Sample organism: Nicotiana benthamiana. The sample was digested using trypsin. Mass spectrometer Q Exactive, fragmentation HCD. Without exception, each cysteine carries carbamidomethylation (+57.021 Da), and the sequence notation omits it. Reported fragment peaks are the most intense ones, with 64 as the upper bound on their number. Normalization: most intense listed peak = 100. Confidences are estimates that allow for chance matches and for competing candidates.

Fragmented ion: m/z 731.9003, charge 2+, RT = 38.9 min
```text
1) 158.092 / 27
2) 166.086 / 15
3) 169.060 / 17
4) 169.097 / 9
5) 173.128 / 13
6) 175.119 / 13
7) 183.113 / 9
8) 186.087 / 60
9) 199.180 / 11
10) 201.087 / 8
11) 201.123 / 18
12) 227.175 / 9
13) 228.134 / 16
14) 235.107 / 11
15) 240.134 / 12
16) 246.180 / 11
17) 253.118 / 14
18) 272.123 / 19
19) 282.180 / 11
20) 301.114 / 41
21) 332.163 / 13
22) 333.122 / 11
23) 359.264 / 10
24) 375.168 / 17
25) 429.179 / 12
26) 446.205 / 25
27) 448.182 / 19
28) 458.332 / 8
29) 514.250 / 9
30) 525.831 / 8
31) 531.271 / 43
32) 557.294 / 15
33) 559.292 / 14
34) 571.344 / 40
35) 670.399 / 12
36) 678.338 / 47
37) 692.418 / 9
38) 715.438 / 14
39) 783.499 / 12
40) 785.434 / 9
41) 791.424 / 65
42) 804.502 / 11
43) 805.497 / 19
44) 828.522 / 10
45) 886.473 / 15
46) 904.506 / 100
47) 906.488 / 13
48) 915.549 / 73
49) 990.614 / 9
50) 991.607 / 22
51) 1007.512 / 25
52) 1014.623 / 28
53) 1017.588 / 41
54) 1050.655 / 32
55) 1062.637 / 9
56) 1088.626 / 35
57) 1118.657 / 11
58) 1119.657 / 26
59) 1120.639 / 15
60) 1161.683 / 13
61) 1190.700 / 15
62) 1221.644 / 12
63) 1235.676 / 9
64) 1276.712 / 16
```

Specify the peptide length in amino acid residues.
A total of 12 residues.

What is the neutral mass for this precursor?
In daltons, 1461.786, from (m/z − 1.00728) × 2.

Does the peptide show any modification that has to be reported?
Yes. On the peptide: oxidation on M3.

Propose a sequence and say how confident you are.
LNM(ox)AIILFPVCR
ID confidence: very high, 99%

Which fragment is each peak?
y1-17 = 158.092; y1 = 175.119; b2 = 228.134; int M(ox)AI = 332.163; int NM(ox)A = 333.122; b3 = 375.168; b4-17 = 429.179; b4 = 446.205; y4 = 531.271; b5 = 559.292; y5 = 678.338; y6 = 791.424; y7 = 904.506; y8 = 1017.588; y9 = 1088.626

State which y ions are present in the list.
y1, y4, y5, y6, y7, y8 and y9.

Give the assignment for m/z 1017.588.
m/z 1017.588 is y8: the last 8 residues (IILFPVCR), charge 1+.